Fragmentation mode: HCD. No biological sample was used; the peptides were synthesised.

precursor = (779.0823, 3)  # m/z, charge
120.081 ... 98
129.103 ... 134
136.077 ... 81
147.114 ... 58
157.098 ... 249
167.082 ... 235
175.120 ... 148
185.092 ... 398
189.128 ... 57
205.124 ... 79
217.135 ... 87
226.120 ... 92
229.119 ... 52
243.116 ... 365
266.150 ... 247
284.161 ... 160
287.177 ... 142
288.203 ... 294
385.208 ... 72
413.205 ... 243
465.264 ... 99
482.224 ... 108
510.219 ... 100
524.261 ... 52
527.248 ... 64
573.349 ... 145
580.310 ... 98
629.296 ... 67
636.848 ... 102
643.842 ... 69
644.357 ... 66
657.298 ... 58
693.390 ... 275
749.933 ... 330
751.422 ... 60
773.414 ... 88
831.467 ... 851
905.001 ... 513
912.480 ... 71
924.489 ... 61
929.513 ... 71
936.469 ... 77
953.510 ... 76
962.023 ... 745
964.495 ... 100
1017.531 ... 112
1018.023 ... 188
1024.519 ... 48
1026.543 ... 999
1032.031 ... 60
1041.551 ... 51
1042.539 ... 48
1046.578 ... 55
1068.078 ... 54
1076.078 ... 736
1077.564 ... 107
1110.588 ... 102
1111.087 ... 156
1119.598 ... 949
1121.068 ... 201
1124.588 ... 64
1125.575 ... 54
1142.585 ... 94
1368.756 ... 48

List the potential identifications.
* PSVENFYILITEGALDREIR - high, 99%

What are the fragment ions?
* 1026.543 = y17 2+
* 1119.598 = y19 2+
* 831.467 = y14 2+
* 962.023 = y16 2+
* 1076.078 = y18 2+
* 905.001 = y15 2+
* 185.092 = b2
* 749.933 = y13 2+
* 288.203 = y2
* 693.390 = y12 2+
* 157.098 = a2
* 266.150 = b3-H2O
* 413.205 = b4
* 167.082 = b2-H2O
* 1018.023 = y17-NH3 2+
* 284.161 = b3
* 1111.087 = y19-NH3 2+
* 175.120 = y1
* 573.349 = y4
* 287.177 = y4 2+
* 1017.531 = y17-H2O 2+
* 1110.588 = y19-H2O 2+
* 636.848 = y11 2+
* 510.219 = b5-NH3
* 465.264 = y8 2+
* 580.310 = y10 2+
* 120.081 = imm. F
* 1142.585 = y10-NH3
* 773.414 = p-NH3 3+
* 136.077 = imm. Y
* 953.510 = y16-NH3 2+
* 385.208 = a4
* 929.513 = y8
* 527.248 = b5
* 229.119 = internal-VE
* 1368.756 = y12-NH3
* 1024.519 = b18 2+